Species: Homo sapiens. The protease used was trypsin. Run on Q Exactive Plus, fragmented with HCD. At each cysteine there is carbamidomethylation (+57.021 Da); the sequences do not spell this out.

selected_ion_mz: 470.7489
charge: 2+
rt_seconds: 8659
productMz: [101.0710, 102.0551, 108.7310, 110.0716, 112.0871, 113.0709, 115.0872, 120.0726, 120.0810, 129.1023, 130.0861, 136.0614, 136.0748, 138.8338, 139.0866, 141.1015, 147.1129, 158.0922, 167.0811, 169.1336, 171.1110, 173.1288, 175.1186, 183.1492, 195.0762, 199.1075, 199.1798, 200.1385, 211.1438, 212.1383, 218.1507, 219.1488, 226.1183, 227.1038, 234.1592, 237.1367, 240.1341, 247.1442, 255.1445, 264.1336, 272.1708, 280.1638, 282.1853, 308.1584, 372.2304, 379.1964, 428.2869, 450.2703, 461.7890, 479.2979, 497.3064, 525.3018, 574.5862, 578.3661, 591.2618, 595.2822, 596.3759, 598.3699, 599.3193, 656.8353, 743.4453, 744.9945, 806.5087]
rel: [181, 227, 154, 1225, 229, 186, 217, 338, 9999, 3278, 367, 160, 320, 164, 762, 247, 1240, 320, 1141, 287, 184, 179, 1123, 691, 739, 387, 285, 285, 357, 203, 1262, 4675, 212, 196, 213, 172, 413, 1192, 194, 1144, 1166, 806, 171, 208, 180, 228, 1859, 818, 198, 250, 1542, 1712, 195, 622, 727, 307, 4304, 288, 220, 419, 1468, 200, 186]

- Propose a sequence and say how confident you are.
  VFVS[+79.9663]PLAK
Conf.: very high

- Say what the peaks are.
  y1 at 147.1129 | y2 at 218.1507 | y4 at 428.2869 | y5 at 595.2822 | b2 at 247.1442 | y1-H2O at 129.1023 | y1-NH3 at 130.0861 | y2-H2O at 200.1385 | y5-H3PO4 at 497.3064 | y6-H3PO4 at 596.3759 | y7-H3PO4 at 743.4453 | y7-H3PO4²⁺ at 372.2304 | a2 at 219.1488 | PL-CO internal at 183.1492 | PL internal at 211.1438 | F immonium at 120.0810

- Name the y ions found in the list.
  y1, y2, y4 and y5.

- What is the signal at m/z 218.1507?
  The peak at m/z 218.1507 belongs to y2, i.e. the last 2 residues (AK), charge 1+.

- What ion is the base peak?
  The ion F immonium gives the peak at m/z 120.0810; it corresponds to the immonium ion of phenylalanine.